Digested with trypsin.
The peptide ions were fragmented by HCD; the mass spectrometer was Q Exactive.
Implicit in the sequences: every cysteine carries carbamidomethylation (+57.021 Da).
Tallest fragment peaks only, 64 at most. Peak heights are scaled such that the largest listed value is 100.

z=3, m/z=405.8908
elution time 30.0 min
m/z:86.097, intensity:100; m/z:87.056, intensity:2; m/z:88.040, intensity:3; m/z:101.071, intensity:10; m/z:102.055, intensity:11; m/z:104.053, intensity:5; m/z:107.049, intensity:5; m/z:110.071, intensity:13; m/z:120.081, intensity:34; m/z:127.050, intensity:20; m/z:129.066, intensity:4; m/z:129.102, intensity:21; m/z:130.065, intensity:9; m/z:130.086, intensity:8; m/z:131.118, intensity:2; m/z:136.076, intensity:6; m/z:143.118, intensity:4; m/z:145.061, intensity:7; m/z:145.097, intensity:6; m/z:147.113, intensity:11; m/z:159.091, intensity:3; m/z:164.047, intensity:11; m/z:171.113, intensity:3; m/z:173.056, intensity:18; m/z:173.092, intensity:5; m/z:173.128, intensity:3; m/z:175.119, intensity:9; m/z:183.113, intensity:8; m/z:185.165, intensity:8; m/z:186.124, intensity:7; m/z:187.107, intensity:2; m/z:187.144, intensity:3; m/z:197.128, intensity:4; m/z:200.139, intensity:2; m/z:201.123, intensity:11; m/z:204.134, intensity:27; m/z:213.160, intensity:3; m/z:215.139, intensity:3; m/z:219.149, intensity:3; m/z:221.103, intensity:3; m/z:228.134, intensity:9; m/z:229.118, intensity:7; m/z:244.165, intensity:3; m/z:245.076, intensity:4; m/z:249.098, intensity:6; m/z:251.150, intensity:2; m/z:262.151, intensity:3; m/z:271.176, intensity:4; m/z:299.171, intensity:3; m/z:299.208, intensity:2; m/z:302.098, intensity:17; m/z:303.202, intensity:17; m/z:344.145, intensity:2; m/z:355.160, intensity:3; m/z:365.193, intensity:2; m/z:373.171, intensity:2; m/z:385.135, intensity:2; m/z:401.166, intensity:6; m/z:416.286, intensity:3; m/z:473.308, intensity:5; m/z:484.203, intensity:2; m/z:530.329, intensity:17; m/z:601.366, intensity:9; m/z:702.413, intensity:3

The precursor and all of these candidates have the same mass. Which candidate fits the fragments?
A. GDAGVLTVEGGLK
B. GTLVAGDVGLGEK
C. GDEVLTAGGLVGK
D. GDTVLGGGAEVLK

Pick C, GDEVLTAGGLVGK. The matched b and y ions number 2 for A, 1 for B, 11 for C and 3 for D.

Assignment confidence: 0.99
Assigned peaks: 86.097 imm L/I, 88.040 imm D, 101.071 internal-AG-CO, 102.055 imm E, 129.066 internal-AG, 129.102 y1-H2O+, 130.086 y1-NH3+, 143.118 internal-GL-CO, 145.061 a2+, 145.097 internal-TA-CO, 147.113 y1+, 171.113 internal-GL, 173.056 b2+, 173.092 internal-TA, 185.165 internal-VL-CO, 186.124 y2-H2O+, 187.107 y2-NH3+, 187.144 internal-LT-CO, 197.128 internal-LT-H2O, 201.123 internal-EV-CO, 204.134 y2+, 213.160 internal-VL, 215.139 internal-LT, 228.134 internal-GGL, 229.118 internal-EV, 245.076 internal-DE, 299.171 internal-AGGL, 302.098 b3+, 303.202 y3+, 344.145 internal-DEV, 373.171 a4+, 401.166 b4+, 416.286 y4+, 473.308 y5+, 530.329 y6+, 601.366 y7+, 702.413 y8+